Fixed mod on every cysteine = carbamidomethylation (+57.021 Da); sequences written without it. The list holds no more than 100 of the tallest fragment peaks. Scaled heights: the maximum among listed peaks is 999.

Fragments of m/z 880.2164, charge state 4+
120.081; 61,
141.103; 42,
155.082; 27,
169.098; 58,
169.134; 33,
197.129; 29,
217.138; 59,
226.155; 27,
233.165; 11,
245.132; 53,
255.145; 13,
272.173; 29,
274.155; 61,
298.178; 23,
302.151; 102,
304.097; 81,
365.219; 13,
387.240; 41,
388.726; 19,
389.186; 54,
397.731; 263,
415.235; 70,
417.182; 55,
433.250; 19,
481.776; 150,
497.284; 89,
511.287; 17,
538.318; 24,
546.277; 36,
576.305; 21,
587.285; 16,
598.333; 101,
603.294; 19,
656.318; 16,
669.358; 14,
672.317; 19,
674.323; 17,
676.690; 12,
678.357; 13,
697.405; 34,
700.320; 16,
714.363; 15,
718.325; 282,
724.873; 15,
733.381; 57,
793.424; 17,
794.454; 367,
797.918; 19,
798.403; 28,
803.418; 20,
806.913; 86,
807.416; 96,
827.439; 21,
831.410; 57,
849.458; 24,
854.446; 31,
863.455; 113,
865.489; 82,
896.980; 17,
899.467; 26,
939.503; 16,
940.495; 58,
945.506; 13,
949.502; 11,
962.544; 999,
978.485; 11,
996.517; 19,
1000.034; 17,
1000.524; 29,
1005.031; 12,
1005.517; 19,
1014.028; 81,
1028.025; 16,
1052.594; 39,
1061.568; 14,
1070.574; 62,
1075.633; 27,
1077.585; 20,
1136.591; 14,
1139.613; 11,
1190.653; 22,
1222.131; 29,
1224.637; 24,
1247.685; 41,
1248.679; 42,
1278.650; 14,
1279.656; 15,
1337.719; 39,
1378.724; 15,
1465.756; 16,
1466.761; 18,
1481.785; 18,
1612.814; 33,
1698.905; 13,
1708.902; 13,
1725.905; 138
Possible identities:
1. MLGSPTSPKPGVNAQFLPGFLMGDLPAPVTPQPR (prob. 99%)
Elemental formula: C160H253N41O44S2; Precursor error: +2.9 ppm; Share of listed intensity explained: 84%; Source protein: Nucleoporin NUP35 (NUP35, Q8NFH5); Position in protein: 19-52; Precursor neutral mass: 3516.836 Da; Order taken from the database: M1-L2, P5-T6, P8-K9, G11-A14, P18-G19, P31-Q32, P33-R34
Labelled peaks: 272.173 = y2 | 497.284 = y4 | 598.333 = y5 | 697.405 = y6 | 794.454 = y7 | 397.731 = y7++ | 865.489 = y8 | 433.250 = y8++ | 962.544 = y9 | 481.776 = y9++ | 1075.633 = y10 | 538.318 = y10++ | 1190.653 = y11 | 1247.685 = y12 | 1378.724 = y13 | 896.980 = y17++ | 245.132 = b2 | 302.151 = b3 | 389.186 = b4 | 587.285 = b6 | 674.323 = b7 | 899.467 = b9 | 996.517 = b10 | 669.358 = b14++ | 1465.756 = b15 | 733.381 = b15++ | 1612.814 = b16 | 806.913 = b16++ | 1725.905 = b17 | 863.455 = b17++ | 940.495 = b19++ | 1014.028 = b20++ | 1070.574 = b21++ | 1222.131 = b24++ | 1278.650 = b25++ | 255.145 = y2-NH3 | 388.726 = y7-H2O++ | 945.506 = y9-NH3 | 1224.637 = y23-NH3++ | 656.318 = b7-H2O | 724.873 = b15-NH3++ | 797.918 = b16-H2O++ | 798.403 = b16-NH3++ | 1708.902 = b17-NH3 | 854.446 = b17-H2O++ | 1005.031 = b20-H2O++ | 1005.517 = b20-NH3++ | 1061.568 = b21-H2O++ | 217.138 = a2 | 274.155 = a3 | 141.103 = int PA-CO | 155.082 = int PG | 169.098 = int PA | 169.134 = int PV-CO | 197.129 = int PV | 226.155 = int PK | 298.178 = int PVT | 304.097 = int MGD | 365.219 = int PAPV | 415.235 = int FLPG | 417.182 = int LMGD | 511.287 = int PTSPK | 546.277 = int PGFLM | 603.294 = int PGFLMG | 120.081 = immonium F | 807.416 = b16++ iso1 | 1248.679 = y12 iso1 | 1466.761 = b15 iso1

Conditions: The sample originates from Homo sapiens. Ion dissociation was performed by HCD.